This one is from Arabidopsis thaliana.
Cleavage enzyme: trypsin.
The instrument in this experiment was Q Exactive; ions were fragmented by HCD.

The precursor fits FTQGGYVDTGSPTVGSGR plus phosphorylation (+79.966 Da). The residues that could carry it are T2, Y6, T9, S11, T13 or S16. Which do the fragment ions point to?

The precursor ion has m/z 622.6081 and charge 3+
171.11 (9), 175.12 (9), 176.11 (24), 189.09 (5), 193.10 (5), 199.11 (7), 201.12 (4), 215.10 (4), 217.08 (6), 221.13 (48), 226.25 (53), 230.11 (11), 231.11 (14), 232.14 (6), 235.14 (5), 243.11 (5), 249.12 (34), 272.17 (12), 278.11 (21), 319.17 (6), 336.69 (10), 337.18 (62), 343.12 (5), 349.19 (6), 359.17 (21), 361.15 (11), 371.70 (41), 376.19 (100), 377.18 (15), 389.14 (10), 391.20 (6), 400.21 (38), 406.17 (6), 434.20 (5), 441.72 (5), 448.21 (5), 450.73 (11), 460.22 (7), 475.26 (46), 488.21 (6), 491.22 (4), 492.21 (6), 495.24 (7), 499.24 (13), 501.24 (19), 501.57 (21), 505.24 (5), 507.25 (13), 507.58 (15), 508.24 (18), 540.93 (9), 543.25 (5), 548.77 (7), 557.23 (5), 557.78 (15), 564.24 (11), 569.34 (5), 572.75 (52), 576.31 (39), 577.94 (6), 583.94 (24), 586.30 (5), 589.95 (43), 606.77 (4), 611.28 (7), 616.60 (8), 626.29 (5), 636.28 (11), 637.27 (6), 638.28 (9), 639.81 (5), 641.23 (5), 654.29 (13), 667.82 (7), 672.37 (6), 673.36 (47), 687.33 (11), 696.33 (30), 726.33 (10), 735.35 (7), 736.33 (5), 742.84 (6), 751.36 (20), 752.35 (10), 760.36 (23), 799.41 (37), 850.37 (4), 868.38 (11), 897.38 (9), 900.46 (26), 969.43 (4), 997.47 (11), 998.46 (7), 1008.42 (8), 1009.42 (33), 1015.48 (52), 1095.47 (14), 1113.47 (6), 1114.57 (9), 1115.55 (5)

Evidence: y9 at 897.38 and b9 at 969.43. Fits S11. Does not fit T9. Agreement with y7^2 at 337.18, y6 at 576.31 and y7 at 673.36 is found for S11 but not for T13. b6 at 654.29, b8 at 868.38 and y9 at 897.38 can be matched with the modification on S11, but not with it on Y6. The modification is assigned to S11: FTQGGYVDTGS(+79.97)PTVGSGR.

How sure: 0.99
Fragment matches:
m/z 175.12: y1 +R
m/z 232.14: y2 +G
m/z 319.17: y3 +S
m/z 376.19: y4 +G
m/z 475.26: y5 +V
m/z 576.31: y6 +T
m/z 673.36: y7 +P
m/z 337.18: y7^2
m/z 897.38: y9 +GS(+79.97)
m/z 1113.47: y11 +DT
m/z 557.23: y11^2
m/z 606.77: y12^2 +V
m/z 249.12: b2 +FT
m/z 377.18: b3 +Q
m/z 434.20: b4 +G
m/z 491.22: b5 +G
m/z 654.29: b6 +Y
m/z 868.38: b8 +VD
m/z 969.43: b9 +T
m/z 371.70: y8-H3PO4^2
m/z 799.41: y9-H3PO4
m/z 400.21: y9-H3PO4^2
m/z 900.46: y10-H3PO4
m/z 450.73: y10-H3PO4^2
m/z 1015.48: y11-H3PO4
m/z 508.24: y11-H3PO4^2
m/z 557.78: y12-H3PO4^2
m/z 667.82: y14-H3PO4^2
m/z 696.33: y15-H3PO4^2
m/z 760.36: y16-H3PO4^2
m/z 231.11: b2-H2O
m/z 359.17: b3-H2O
m/z 636.28: b6-H2O
m/z 735.35: b7-H2O
m/z 736.33: b7-NH3
m/z 850.37: b8-H2O
m/z 1009.42: b10-NH3
m/z 1095.47: b11-H3PO4
m/z 221.13: a2
m/z 349.19: a3
m/z 626.29: a6
m/z 589.95: p-H3PO4^3
m/z 616.60: p-H2O^3
m/z 171.11: internal PT-CO
m/z 189.09: internal DT-CO
m/z 199.11: internal PT
m/z 201.12: internal TV
m/z 215.10: internal VD
m/z 217.08: internal DT
m/z 230.11: internal TQ
m/z 243.11: internal QGG
m/z 278.11: internal GGY
m/z 406.17: internal QGGY